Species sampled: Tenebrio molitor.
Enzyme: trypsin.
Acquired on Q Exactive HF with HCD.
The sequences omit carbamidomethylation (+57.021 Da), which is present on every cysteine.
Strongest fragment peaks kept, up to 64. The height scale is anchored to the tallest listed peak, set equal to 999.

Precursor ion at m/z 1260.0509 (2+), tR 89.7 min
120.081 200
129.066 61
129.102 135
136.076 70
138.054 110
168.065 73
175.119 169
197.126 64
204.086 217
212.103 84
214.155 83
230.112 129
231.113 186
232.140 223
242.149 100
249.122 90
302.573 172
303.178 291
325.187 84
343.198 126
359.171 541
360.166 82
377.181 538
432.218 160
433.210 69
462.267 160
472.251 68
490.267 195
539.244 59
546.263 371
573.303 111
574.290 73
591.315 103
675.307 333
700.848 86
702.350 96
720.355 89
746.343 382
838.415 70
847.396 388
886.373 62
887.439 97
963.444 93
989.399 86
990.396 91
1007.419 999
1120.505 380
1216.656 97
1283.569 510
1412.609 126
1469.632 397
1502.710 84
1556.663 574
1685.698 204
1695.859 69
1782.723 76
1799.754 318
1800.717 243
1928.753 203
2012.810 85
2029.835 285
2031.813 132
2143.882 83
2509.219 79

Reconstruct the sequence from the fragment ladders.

A neutral mass of 2518.087 Da follows from the precursor at m/z 1260.0509 with charge 2+.

y fragments, read from the C-terminus, starting with one water and one proton (19.018):
y1 175.119: +156.101 = R
y2 232.140: +57.021 = G
y3 303.178: +71.038 = A
y4 432.218: +129.040 = E
y5 546.263: +114.045 = N
y6 675.307: +129.044 = E
y7 746.343: +71.036 = A
y8 847.396: +101.053 = T
y9 1007.419: +160.023 = C(+57.02)
y10 1120.505: +113.086 = L/I
y11 1283.569: +163.064 = Y
y12 1412.609: +129.040 = E
y13 1469.632: +57.023 = G
y14 1556.663: +87.031 = S
y15 1685.698: +129.035 = E
y16 1799.754: +114.056 = N
y18 2029.835: +230.081 = possibly E + T
Delta (MH+ - last y): 489.26 = a gap, not read here

b ions in order from the N-terminus, measured from a proton (1.007):
b2 249.122: +248.115 = possibly F + T
b3 377.181: +128.059 = Q
b4 490.267: +113.086 = L/I
b5 591.315: +101.048 = T
b6 720.355: +129.040 = E
b8 963.444: +243.089 = possibly D + Q, or E + N, or G + W

From these steps alone: [gap 248.115]QLTENESGEYLCTAENEAGR. I and L are not distinguished.

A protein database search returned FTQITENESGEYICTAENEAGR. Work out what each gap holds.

Gap 248.115 -> FT (248.116)
Its calculated mass is 2518.092 Da, and the precursor gives 2518.087.

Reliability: 99%
Peak identities: 120.081 is F immonium, 129.066 is int. AG, 136.076 is Y immonium, 175.119 is y1, 212.103 is int. TQ-18, 214.155 is int. QI-28, 230.112 is int. TQ, 231.113 is b2-18, 232.140 is y2, 242.149 is int. QI, 249.122 is b2, 303.178 is y3, 325.187 is int. TQI-18, 343.198 is int. TQI, 359.171 is b3-18, 377.181 is b3, 432.218 is y4, 472.251 is b4-18, 490.267 is b4, 546.263 is y5, 573.303 is b5-18, 574.290 is b5-17, 591.315 is b5, 675.307 is y6, 702.350 is b6-18, 720.355 is b6, 746.343 is y7, 847.396 is y8, 963.444 is b8, 989.399 is y9-18, 990.396 is y9-17, 1007.419 is y9, 1120.505 is y10, 1283.569 is y11, 1412.609 is y12, 1469.632 is y13, 1556.663 is y14, 1685.698 is y15, 1782.723 is y16-17, 1799.754 is y16, 2012.810 is y18-17, 2029.835 is y18